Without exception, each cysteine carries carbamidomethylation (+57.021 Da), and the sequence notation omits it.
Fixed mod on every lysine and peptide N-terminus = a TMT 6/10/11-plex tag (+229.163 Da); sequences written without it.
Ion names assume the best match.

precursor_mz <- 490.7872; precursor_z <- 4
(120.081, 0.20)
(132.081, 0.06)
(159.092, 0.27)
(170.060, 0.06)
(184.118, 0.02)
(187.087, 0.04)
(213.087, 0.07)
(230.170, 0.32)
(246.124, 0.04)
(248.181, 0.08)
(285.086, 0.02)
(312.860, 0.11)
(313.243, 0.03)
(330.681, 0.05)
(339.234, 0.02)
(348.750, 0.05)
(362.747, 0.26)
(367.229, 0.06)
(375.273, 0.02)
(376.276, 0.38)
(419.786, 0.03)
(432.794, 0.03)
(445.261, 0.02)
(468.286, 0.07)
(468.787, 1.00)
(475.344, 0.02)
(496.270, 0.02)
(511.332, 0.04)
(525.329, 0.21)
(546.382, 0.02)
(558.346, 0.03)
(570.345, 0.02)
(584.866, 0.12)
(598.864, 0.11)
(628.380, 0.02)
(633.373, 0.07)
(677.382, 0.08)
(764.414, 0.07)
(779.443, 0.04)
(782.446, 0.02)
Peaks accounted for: 376.276 y1+ | 677.382 y3+ | 764.414 y4+ | 367.229 b1+ | 184.118 b1++ | 362.747 b2++ | 468.787 b4++ | 312.860 b4+++ | 525.329 b5++ | 598.864 b6++ | 330.681 y3-NH3++ | 633.373 b7-H2O++ | 339.234 a1+ | 213.087 int. PD | 570.345 int. KPD | 120.081 imm F | 159.092 imm W | 230.170 intact tag
Rank 1: HKPDLFSWDK
Confidence: 0.99
PTMs: only the fixed ones; Monoisotopic mass: 1959.1187 Da; Precursor error: +0.5 ppm; Intensity explained: 79%; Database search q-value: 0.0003; Measured neutral mass: 1959.120 Da

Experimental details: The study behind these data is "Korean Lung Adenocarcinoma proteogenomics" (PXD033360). This one is from Homo sapiens. Recorded for this sample: material: lung tissue; clinical group: never-smoker lung adenocarcinoma without EGFR or ALK alteration; extract: tryptic peptides, high-pH reversed-phase fraction, global proteome; fraction: 19. Enzymatic digestion was performed using trypsin. Note that the data were acquired on Q Exactive with HCD fragmentation.